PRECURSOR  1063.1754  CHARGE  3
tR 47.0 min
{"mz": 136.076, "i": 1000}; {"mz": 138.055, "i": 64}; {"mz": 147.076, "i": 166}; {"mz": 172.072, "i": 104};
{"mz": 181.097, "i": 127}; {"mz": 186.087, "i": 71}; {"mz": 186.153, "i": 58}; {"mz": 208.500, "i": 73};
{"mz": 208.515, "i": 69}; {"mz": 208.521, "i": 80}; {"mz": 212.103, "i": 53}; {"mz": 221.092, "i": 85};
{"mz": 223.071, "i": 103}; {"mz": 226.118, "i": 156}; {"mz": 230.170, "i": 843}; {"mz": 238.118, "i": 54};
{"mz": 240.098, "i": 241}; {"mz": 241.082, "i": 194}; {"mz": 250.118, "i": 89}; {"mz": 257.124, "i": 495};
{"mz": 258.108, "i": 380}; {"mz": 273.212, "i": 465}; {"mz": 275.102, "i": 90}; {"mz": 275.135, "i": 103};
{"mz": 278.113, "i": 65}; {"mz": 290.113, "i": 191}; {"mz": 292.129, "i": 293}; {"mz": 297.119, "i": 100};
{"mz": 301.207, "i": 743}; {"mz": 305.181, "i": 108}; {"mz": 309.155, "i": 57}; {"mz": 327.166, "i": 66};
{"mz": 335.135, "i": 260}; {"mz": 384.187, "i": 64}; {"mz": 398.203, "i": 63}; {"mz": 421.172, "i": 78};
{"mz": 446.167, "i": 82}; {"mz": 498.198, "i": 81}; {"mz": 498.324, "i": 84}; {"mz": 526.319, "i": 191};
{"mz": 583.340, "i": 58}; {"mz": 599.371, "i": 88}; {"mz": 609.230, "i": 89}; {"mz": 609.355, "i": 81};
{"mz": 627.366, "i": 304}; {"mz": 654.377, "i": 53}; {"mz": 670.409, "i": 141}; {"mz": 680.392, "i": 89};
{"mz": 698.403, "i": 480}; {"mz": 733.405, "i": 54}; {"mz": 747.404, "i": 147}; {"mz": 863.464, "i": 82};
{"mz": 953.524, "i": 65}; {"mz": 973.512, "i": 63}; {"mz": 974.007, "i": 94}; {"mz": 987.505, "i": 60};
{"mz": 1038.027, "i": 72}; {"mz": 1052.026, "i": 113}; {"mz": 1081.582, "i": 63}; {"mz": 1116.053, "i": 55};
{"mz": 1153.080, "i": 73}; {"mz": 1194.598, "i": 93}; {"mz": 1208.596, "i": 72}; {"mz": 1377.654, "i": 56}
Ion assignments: [(136.076, "immonium Y"), (147.076, "y1"), (172.072, "int(GN)"), (186.087, "int(QG)"), (221.092, "int(YG)"), (226.118, "int(PQ)"), (230.170, "intact tag"), (250.118, "int(NY-CO)"), (257.124, "y2-H2O"), (258.108, "y2-NH3"), (273.212, "a1"), (275.135, "y2"), (278.113, "int(NY)"), (292.129, "int(QY)"), (301.207, "b1"), (309.155, "int(PQT-H2O)"), (327.166, "int(PQT)"), (335.135, "int(YGN)"), (384.187, "int(PSAQ)"), (398.203, "int(PQTA)"), (421.172, "y3-NH3"), (498.198, "int(YGNY)"), (498.324, "a3"), (526.319, "b3"), (599.371, "a4"), (609.355, "b4-H2O"), (627.366, "b4"), (670.409, "a5"), (680.392, "b5-H2O"), (698.403, "b5"), (747.404, "b12^2"), (953.524, "b8"), (987.505, "b16^2"), (1052.026, "b17^2"), (1081.582, "b9"), (1116.053, "b18^2"), (1208.596, "b20^2")]
Proposed peptide: [+229.1629]-APQTAPSAQQQRPYGYEQGQYGNYQQ, near certain, 99%
Modified residues: a TMT 6/10/11-plex tag on the N-terminus | Molecular formula: C136[13C]4H204N39[15N]O46 | Matched intensity: 76% | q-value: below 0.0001 | Source protein: Calcium-responsive transactivator (SS18L1, O75177) | Position in protein: 371-396 | Observed mass: 3186.504 Da | Stretches of unproven order: P2-Q3, P6-A8, Q10-R12, P13-Y16, G19-Q20, Y21-Y24

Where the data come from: Source organism: Homo sapiens. Sample conditions: run type: fraction series; material: cells; fraction: 2. Protease: trypsin. Fragment spectra were generated by HCD and measured on Q Exactive HF.